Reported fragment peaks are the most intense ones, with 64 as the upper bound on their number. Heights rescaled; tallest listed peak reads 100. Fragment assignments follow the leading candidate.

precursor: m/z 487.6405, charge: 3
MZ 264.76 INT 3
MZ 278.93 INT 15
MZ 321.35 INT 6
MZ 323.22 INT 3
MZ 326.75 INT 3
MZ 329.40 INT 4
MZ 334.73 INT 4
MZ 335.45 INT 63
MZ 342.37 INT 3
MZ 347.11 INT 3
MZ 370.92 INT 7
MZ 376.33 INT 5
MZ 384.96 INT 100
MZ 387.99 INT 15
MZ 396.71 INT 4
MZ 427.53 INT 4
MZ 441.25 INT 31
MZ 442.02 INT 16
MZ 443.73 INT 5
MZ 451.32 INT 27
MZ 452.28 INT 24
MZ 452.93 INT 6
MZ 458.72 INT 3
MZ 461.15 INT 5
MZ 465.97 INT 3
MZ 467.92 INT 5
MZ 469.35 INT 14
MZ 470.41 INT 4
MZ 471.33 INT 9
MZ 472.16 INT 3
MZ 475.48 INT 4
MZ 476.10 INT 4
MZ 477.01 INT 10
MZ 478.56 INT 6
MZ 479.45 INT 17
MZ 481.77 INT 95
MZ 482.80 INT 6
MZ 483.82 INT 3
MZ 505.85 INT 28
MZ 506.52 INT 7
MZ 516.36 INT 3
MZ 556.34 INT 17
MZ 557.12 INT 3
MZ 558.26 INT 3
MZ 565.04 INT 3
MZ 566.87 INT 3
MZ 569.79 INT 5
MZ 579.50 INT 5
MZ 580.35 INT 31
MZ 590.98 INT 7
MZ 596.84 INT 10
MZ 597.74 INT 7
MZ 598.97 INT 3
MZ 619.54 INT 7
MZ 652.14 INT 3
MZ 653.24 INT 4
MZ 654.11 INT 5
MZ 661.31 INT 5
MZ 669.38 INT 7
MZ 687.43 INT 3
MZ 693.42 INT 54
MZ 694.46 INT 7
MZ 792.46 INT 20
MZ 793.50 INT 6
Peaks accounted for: b2^2 278.93; b3^2 335.45; b4^2 384.96; y4-18^2 387.99; y4^2 396.71; b5^2 441.25; y1 451.32; precursor-18^3 481.77; b6^2 505.85; b2 556.34; y2 580.35; b3 669.38; y3 693.42; y3+i 694.46; y4 792.46; y4+i 793.50
Rank 1: (+304.21)-NHLVLEK(+304.21)
Match confidence: 98%
Other possibilities: none
PTMs: a TMTpro tag on the N-terminus and a TMTpro tag on K7
Monoisotopic mass: 1459.9008 Da
Precursor error: -0.8 ppm
Cleavages seen: 5 of 6
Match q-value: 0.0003
Source protein: Protein mono-ADP-ribosyltransferase PARP14 (PARP14, Q460N5)
Residues: 1416-1422
Precursor neutral mass: 1459.900 Da
Stretches of unproven order: N1-H2

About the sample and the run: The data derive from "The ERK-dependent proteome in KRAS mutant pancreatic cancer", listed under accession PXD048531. The sample under study is from Homo sapiens. The study maps ERK-dependent protein and phosphosite changes in KRAS mutant pancreatic cancer cell lines treated with the selective ERK1/2 inhibitor SCH772984 or DMSO for 1 and 24 h. Each cell line forms one TMTpro 16-plex set (quadruplicates per condition and time), fractionated by high-pH reversed phase and analysed for global proteome and Fe-NTA/TiO2-enriched phosphoproteome. The sample: material: cultured cells; health: pancreatic ductal adenocarcinoma (KRAS mutant); extract: total peptides (global proteome); multiplexed conditions: SCH772984 1 uM vs vehicle (DMSO), 1 h and 24 h; fraction: 8. Digestion was done with trypsin. Instrument and fragmentation method: Orbitrap Fusion Lumos, CID. The fragment scans are low resolution (about ±0.5 m/z).